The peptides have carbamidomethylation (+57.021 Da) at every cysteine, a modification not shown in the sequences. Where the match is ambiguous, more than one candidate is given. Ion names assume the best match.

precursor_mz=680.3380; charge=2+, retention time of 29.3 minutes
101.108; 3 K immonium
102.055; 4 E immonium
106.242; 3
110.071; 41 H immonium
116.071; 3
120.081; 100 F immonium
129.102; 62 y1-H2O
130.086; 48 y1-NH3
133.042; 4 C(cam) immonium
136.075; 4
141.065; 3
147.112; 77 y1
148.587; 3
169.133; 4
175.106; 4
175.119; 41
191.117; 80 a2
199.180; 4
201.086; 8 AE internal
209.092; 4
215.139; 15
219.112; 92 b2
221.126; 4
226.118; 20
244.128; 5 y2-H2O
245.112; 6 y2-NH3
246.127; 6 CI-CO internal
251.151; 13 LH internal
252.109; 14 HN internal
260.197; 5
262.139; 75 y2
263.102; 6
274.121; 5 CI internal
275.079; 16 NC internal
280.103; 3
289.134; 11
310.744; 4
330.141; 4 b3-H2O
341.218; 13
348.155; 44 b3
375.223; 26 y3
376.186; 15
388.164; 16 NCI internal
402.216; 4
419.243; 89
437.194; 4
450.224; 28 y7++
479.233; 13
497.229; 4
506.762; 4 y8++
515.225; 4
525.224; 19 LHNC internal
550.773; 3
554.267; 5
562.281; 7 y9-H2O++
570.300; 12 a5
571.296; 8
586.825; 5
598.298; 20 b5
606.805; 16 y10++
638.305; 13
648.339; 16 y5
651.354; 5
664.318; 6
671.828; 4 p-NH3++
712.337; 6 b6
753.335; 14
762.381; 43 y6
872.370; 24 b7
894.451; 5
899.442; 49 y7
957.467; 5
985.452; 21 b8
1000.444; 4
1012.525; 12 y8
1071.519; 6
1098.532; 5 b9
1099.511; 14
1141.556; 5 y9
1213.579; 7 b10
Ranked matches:
1) FAELHNCIIDK, probability 99%
Molecular formula: C60H94N16O18S
Theoretical neutral mass: 1358.6653 Da
Error: -2.8 ppm
Measured neutral mass: 1358.661 Da
Order not shown by the fragments: none

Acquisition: Material from Homo sapiens was analysed. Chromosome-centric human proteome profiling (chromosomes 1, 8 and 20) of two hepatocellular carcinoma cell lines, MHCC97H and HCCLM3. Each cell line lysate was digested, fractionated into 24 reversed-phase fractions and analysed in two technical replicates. The sample: run type: fraction series; strain: HCCLM3; material: cells; health: hepatocellular carcinoma; method: Q Exactive, data-dependent LC-MS/MS. Acquired with HCD fragmentation.